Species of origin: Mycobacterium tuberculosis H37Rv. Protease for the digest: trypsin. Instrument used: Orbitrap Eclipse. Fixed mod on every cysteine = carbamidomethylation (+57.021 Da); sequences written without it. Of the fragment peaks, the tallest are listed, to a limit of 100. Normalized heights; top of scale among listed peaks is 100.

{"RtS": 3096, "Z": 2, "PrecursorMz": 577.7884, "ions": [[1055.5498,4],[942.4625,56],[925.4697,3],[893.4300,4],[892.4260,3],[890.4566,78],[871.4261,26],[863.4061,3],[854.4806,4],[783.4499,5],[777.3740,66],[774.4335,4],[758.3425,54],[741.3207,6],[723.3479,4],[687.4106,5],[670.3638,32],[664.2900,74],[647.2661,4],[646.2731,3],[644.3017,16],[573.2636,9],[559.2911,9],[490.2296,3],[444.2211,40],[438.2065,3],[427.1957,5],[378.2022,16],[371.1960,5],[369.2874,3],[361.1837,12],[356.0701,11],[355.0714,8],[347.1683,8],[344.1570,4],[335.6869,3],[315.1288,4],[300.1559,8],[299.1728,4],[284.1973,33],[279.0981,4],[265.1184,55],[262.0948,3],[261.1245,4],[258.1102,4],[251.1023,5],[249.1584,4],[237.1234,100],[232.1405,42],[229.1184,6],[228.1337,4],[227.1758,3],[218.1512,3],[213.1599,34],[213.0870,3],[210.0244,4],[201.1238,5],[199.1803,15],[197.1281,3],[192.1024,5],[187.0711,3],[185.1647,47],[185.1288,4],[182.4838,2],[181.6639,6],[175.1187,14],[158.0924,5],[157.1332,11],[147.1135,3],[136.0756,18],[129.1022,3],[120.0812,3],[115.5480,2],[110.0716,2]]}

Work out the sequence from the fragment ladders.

The uncharged mass of the precursor at m/z 577.7884 (2+) is 1153.562 Da.

With water plus a proton (19.018) as the starting point, the y ladder from the C-terminus reads:
y1 175.1187: +156.1009 = R
y(n) 361.1837: +186.0650 = a gap consistent with W, or A + D, or E + G
y(n) 490.2296: +129.0459 = E
y(n) 664.2900: +174.0604 = tentatively S + S
y(n) 777.3740: +113.0840 = L/I
y(n) 890.4566: +113.0826 = L/I
Going from the last y ion to the whole peptide (MH+): 264.11 = a gap consistent with T + Y

b series, N-terminal residue first, counted from a proton (1.007):
b2 265.1184: +264.1111 = a gap consistent with T + Y
b3 378.2022: +113.0838 = L/I

Result: [264.1111]LL[174.0604]E[186.0650]R, incomplete where a mass is shown. L stands for leucine or isoleucine, which have the same mass.

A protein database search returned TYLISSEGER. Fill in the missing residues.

264.1111 = TY (calculated 264.111)
174.0604 = SS (calculated 174.064)
186.0650 = GE (calculated 186.064)
Its calculated mass is 1153.562 Da, and the precursor gives 1153.562.

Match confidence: 0.99
Peak labels:
mz,ion
136.0756,Imm-Y
158.0924,y1-NH3
175.1187,y1
187.0711,internal-EG
199.1803,internal-LI-CO
201.1238,internal-IS
227.1758,internal-LI
237.1234,a2
265.1184,b2
344.1570,y3-NH3
361.1837,y3
378.2022,b3
490.2296,y4
646.2731,y6-H2O
647.2661,y6-NH3
664.2900,y6
777.3740,y7
890.4566,y8
Looks chimeric with: LDAALPQAQAR, 2+, precursor 577.32. Ions: b2 229.1184, b3 300.1559, y6 670.3638, y7 783.4499, y8 854.4806